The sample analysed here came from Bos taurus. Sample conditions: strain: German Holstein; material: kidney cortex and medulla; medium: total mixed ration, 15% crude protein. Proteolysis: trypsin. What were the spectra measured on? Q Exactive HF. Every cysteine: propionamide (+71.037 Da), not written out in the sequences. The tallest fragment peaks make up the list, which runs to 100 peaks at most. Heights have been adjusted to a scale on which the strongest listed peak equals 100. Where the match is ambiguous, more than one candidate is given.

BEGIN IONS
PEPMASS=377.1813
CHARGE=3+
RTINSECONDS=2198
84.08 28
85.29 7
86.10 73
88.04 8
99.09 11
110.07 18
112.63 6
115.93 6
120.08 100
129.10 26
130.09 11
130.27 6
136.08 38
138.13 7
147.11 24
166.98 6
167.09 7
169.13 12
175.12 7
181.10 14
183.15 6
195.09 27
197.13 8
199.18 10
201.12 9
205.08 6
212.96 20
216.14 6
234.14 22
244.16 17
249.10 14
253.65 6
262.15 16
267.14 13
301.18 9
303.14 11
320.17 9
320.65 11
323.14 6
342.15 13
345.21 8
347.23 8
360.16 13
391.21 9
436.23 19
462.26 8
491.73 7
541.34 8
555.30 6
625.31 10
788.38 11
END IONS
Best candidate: FGHYYDISK - 0.99
Theoretical neutral mass: 1128.5240 Da
Protein: Elongator complex protein 4 (ELP4, Q2TBH6)
Protein positions: 179-187
Neutral mass: 1128.522 Da
Order not shown by the fragments: G2-H3
Peak annotations:
147.11 → y1
234.14 → y2
347.23 → y3
462.26 → y4
625.31 → y5
788.38 → y6
491.73 → y8²⁺
342.15 → b3
129.10 → y1-H2O
130.09 → y1-NH3
216.14 → y2-H2O
167.09 → internal-GH-CO
195.09 → internal-GH
201.12 → internal-IS
84.08 → imm K-NH3
86.10 → imm L/I
88.04 → imm D
110.07 → imm H
120.08 → imm F
136.08 → imm Y